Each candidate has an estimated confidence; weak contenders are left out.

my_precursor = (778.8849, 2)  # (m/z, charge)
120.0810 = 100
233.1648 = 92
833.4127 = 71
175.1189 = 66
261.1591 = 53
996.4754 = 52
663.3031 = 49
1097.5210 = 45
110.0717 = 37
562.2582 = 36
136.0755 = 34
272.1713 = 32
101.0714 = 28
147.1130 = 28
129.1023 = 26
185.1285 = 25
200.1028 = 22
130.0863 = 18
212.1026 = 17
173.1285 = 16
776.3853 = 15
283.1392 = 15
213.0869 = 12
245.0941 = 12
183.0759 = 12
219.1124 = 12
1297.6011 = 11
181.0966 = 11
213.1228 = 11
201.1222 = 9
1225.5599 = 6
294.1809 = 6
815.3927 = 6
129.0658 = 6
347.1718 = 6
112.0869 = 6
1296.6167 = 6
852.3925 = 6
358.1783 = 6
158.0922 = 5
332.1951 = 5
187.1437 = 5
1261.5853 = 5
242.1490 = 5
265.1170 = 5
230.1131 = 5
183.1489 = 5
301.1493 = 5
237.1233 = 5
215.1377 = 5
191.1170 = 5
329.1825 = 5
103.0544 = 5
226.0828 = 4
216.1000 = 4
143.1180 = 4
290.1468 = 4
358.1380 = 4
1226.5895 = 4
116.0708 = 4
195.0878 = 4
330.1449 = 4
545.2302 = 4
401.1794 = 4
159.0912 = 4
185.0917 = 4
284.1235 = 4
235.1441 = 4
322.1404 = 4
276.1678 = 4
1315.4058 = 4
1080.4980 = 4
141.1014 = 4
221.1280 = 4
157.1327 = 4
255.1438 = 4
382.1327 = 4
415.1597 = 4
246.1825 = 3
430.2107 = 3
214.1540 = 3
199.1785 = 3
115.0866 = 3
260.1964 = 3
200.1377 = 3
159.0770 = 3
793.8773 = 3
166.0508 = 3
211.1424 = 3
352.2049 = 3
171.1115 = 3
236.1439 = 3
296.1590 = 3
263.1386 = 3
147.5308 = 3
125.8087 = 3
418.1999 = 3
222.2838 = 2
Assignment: LFAQTYGLTGSQDR
How sure: firm
Mods: none
Formula: C68H105N19O23
Calculated mass: 1555.7631 Da
Share of listed intensity explained: 66%
Bonds covered: 11 of 13
From protein: Ubiquitin-like modifier-activating enzyme 1 (UBA1, P22314)
Protein's organism: Homo sapiens
Observed mass: 1555.755 Da
Assignments: F immonium 120.0810, a(2) 233.1648, y(8) 833.4127, y(1) 175.1189, b(2) 261.1591, y(9) 996.4754, y(6) 663.3031, y(10) 1097.5210, y(5) 562.2582, Y immonium 136.0755, Q immonium 101.0714, int. AQ 200.1028, int. QT-H2O 212.1026, y(7) 776.3853, int. AQT-H2O 283.1392, int. FA 219.1124, y(11) 1225.5599, y(8)-H2O 815.3927, int. FAQ 347.1718, R-NH3 immonium 112.0869, y(12) 1296.6167, y(1)-NH3 158.0922, b(3) 332.1951, int. LT-CO 187.1437, int. TY 265.1170, int. QT 230.1131, int. AQT 301.1493, int. TY-CO 237.1233, int. LT 215.1377, int. FA-CO 191.1170, int. GLTG 329.1825, int. GL-CO 143.1180, y(2) 290.1468, y(5)-NH3 545.2302, y(3)-NH3 401.1794, int. TYG 322.1404, y(10)-NH3 1080.4980, int. TG 159.0770, int. GL 171.1115, y(3) 418.1999

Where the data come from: The sample under study is from Homo sapiens. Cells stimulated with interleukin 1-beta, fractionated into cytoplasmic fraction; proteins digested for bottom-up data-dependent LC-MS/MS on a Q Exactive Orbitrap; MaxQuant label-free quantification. Sample details: strain: HUVEC (primary human umbilical vein endothelial cells); material: endothelial cells; treatment: interleukin 1-beta; extract: cytoplasmic fraction; method: Q Exactive, data-dependent acquisition, label-free. The fragments were produced by HCD.